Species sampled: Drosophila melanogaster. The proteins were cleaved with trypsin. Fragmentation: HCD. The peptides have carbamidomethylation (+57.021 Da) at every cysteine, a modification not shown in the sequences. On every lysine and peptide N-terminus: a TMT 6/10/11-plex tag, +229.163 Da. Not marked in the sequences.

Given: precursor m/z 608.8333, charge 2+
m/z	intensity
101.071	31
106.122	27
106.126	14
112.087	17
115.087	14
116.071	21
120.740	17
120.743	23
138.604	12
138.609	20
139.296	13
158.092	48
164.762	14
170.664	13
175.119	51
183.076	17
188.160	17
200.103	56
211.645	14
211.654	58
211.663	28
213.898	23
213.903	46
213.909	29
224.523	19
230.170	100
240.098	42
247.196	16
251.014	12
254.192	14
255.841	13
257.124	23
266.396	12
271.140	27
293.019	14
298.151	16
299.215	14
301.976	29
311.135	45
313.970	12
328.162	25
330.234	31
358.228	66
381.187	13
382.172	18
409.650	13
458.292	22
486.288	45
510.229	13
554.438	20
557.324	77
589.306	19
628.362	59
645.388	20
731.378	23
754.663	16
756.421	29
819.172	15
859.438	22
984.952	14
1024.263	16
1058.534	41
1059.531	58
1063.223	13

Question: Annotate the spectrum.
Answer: 175.12 y1+, 589.31 y5+, 731.38 y7+, 859.44 y8+, 358.23 b1+, 486.29 b2+, 557.32 b3+, 628.36 b4+, 756.42 b5+, 158.09 y1-NH3+, 330.23 a1+, 458.29 a2+, 271.14 internal-QAA, 328.16 internal-AQQ, 101.07 Imm-Q, 112.09 Imm-R-NH3, 230.17 cleaved tag

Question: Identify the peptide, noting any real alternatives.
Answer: QQAAQQASR - firm, 99%

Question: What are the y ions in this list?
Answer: y1, y5, y7 and y8.

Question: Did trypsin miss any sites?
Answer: There are none.

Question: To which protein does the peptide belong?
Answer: Uncharacterized protein, isoform I (Dmel\CG43736, M9PGK3), residues 57 to 65; the same sequence is also encoded elsewhere (other genes: 3).